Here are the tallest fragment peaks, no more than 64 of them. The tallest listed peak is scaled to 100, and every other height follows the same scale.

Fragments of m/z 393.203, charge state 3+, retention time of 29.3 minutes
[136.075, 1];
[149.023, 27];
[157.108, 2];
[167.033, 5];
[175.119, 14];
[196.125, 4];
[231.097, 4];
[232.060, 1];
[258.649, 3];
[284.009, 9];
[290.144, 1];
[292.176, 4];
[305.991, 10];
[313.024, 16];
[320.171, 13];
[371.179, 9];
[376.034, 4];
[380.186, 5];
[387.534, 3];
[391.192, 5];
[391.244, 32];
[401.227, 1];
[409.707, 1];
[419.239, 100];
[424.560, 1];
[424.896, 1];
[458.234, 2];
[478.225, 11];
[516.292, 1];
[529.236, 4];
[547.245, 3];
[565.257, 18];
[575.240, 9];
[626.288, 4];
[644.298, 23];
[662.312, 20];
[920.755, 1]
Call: RYVPPSSTDR 0.99
Modified residues: none | Molecular formula: C50H80N16O17 | Matched intensity: 72% | Bond coverage: 8 of 9 | From protein: Mucin-1 (MUC1, P15941) | Protein's organism: Homo sapiens | Observed mass: 1176.587 Da
Peak assignments: 175.119 [y1 +R] | 290.144 [y2 +D] | 391.192 [y3 +T] | 478.225 [y4 +S] | 565.257 [y5 +S] | 662.312 [y6 +P] | 380.186 [y7^2 +P] | 320.171 [b2 +RY] | 419.239 [b3 +V] | 516.292 [b4 +P] | 258.649 [b4^2] | 157.108 [y1-H2O] | 547.245 [y5-H2O] | 644.298 [y6-H2O] | 371.179 [y7-H2O^2] | 401.227 [b3-H2O] | 292.176 [a2] | 391.244 [a3] | 136.075 [immonium Y]

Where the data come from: Sample organism: Homo sapiens. Fragmentation | HCD.